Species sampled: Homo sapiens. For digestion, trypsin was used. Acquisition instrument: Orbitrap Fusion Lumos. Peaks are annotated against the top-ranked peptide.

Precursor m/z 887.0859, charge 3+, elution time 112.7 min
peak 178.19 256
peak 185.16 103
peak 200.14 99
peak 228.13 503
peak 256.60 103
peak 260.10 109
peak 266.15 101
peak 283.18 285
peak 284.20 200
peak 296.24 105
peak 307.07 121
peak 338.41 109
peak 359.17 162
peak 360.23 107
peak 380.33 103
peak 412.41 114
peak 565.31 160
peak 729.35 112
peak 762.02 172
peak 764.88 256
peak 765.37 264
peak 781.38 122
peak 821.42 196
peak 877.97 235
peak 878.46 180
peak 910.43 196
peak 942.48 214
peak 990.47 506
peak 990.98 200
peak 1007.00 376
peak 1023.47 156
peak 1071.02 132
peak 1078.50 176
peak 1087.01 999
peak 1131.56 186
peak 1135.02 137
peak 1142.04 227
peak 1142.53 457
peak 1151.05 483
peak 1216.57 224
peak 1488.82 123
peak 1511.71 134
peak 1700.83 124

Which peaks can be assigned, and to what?
y4	565.31
y6	781.38
y7	910.43
y11^2	729.35
y12^2	764.88
y13^2	821.42
y14^2	877.97
y15^2	942.48
y16^2	1007.00
y17^2	1087.01
y18^2	1151.05
y19^2	1216.57
b3	228.13
b4	359.17
y12-17	1511.71
y17-17^2	1078.50
y18-18^2	1142.04
y18-17^2	1142.53
a3	200.14
MQ internal	260.10
y12^2 13C	765.37

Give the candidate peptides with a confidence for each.
GGLMQC[+57.0215]EELIAYLRDESEFRDK (0.99)

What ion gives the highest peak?
That peak, m/z 1087.01, is y17^2: the last 17 residues (CEELIAYLRDESEFRDK), charge 2+.

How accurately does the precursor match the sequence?
The calculated m/z equals 887.0879; accordingly, the error equals -2.2 ppm.